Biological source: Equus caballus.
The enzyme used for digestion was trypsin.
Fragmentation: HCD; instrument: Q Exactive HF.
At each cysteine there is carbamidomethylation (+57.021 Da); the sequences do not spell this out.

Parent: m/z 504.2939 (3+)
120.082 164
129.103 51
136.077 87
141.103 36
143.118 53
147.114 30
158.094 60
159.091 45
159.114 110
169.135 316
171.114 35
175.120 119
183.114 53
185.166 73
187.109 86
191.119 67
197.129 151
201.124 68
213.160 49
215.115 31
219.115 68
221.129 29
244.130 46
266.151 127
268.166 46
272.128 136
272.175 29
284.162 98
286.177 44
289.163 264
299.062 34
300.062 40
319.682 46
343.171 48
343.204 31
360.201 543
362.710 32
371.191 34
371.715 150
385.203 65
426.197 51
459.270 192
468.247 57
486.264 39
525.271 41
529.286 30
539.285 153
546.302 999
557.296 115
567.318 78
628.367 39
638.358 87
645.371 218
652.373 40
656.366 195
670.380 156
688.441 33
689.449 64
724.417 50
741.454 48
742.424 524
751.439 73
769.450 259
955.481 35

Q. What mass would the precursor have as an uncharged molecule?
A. 1509.860 Da. Working: subtract the proton mass 1.00728 from the m/z, then multiply by 3.

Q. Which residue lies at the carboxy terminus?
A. R, that is, arginine.

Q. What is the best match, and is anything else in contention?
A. VN[+0.9840]GVLTALPVSVAGGR
Estimated confidence: fairly confident

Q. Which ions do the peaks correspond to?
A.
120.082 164 n/a
129.103 51 n/a
136.077 87 n/a
141.103 36 n/a
143.118 53 int. VA-CO
147.114 30 n/a
158.094 60 y1-NH3
159.091 45 n/a
159.114 110 n/a
169.135 316 int. PV-CO
171.114 35 int. VA
175.120 119 y1
183.114 53 n/a
185.166 73 int. VL-CO
187.109 86 a2
191.119 67 n/a
197.129 151 int. PV
201.124 68 n/a
213.160 49 int. VL
215.115 31 y2-NH3
219.115 68 n/a
221.129 29 n/a
244.130 46 a3
266.151 127 int. PVS-H2O
268.166 46 int. LTA-H2O
272.128 136 b3
272.175 29 n/a
284.162 98 int. PVS
286.177 44 int. LTA
289.163 264 y3
299.062 34 n/a
300.062 40 n/a
319.682 46 n/a
343.171 48 y4-NH3
343.204 31 n/a
360.201 543 y4
362.710 32 y8-H2O^2+
371.191 34 b4
371.715 150 y8^2+
385.203 65 n/a
426.197 51 n/a
459.270 192 y5
468.247 57 n/a
486.264 39 n/a
525.271 41 n/a
529.286 30 n/a
539.285 153 n/a
546.302 999 y6
557.296 115 n/a
567.318 78 b6-H2O
628.367 39 a7
638.358 87 b7-H2O
645.371 218 y7
652.373 40 n/a
656.366 195 b7
670.380 156 n/a
688.441 33 n/a
689.449 64 n/a
724.417 50 y8-H2O
741.454 48 a8
742.424 524 y8
751.439 73 b8-H2O
769.450 259 b8
955.481 35 n/a

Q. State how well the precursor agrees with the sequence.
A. The calculated m/z is 504.2911, so the error is +5.5 ppm.